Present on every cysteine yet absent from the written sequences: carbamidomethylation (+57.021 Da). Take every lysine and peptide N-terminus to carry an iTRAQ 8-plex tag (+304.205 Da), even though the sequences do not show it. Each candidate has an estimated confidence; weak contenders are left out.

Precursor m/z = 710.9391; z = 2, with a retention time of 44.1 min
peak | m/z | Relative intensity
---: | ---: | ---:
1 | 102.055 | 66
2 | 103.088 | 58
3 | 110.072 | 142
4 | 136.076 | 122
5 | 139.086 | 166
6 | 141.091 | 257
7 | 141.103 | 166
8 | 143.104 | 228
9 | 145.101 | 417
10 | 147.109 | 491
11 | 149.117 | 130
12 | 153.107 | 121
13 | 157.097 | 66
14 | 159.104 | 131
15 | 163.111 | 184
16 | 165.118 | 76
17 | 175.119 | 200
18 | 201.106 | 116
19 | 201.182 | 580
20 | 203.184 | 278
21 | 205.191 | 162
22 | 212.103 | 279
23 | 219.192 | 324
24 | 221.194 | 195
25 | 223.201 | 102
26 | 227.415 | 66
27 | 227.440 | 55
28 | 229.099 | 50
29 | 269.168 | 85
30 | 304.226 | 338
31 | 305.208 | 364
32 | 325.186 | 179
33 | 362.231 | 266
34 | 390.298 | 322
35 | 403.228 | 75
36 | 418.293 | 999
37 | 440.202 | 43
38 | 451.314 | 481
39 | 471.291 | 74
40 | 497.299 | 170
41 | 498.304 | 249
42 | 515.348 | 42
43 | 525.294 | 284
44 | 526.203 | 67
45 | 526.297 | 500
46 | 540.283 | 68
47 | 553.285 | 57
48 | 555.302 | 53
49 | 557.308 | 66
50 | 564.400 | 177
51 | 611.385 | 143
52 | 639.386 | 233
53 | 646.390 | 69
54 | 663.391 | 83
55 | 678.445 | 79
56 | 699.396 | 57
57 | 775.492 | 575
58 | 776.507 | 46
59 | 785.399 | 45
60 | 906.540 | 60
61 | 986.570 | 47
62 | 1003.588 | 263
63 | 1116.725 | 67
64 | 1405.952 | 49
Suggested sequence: LPMPNLK, probability 99%
Molecular formula: C51[13C]14H113N15[15N]2O15S
Fragment assignments:
| m/z | ion |
|---|---|
| 451.314 | y1 +K |
| 564.400 | y2 +L |
| 678.445 | y3 +N |
| 775.492 | y4 +P |
| 906.540 | y5 +M |
| 1003.588 | y6 +P |
| 418.293 | b1 +L |
| 515.348 | b2 +P |
| 646.390 | b3 +M |
| 986.570 | y6-NH3 |
| 390.298 | a1 |
| 325.186 | int(PNL) |

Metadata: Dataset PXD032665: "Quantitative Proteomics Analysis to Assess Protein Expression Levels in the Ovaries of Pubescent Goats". The sample was sourced from Capra hircus. Sample conditions: strain: Anhui white goat; material: ovary; itraq mix: prepubertal and pubertal ovaries. Proteins were proteolysed with trypsin. Source instrument: Q Exactive HF.